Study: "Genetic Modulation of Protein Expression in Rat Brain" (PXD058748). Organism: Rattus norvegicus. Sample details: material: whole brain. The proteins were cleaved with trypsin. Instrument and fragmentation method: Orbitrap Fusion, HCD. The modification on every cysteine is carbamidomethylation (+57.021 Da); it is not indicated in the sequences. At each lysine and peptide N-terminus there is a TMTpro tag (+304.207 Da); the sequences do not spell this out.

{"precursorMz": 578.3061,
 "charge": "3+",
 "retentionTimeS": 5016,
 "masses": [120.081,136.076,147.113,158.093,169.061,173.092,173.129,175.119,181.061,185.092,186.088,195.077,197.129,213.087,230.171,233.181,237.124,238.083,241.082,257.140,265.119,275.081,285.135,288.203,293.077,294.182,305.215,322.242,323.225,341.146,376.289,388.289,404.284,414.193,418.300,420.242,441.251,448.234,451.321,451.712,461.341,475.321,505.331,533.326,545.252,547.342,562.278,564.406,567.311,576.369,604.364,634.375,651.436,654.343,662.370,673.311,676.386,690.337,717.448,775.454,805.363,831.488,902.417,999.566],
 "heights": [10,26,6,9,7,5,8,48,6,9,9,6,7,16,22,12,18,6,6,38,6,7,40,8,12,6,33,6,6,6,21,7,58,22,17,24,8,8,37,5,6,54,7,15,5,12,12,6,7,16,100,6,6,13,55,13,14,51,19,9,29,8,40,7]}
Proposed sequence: VAELNPDQNCIR (confidence 0.99)
Modified residues: only the fixed ones
Chemical formula: C66[13C]7H122N20[15N]2O24S
Mass error: +3.8 ppm
Share of listed intensity explained: 51%
Bonds covered: 11 of 11
Fragment ions: 175.12 -> y1+ | 288.20 -> y2+ | 448.23 -> y3+ | 562.28 -> y4+ | 690.34 -> y5+ | 805.36 -> y6+ | 902.42 -> y7+ | 451.71 -> y7++ | 404.28 -> b1+ | 475.32 -> b2+ | 604.36 -> b3+ | 717.45 -> b4+ | 831.49 -> b5+ | 158.09 -> y1-NH3+ | 545.25 -> y4-NH3+ | 673.31 -> y5-NH3+ | 376.29 -> a1+ | 576.37 -> a3+ | 185.09 -> PD-CO internal | 213.09 -> PD internal | 275.08 -> NC internal | 341.15 -> PDQ internal | 305.22 -> intact tag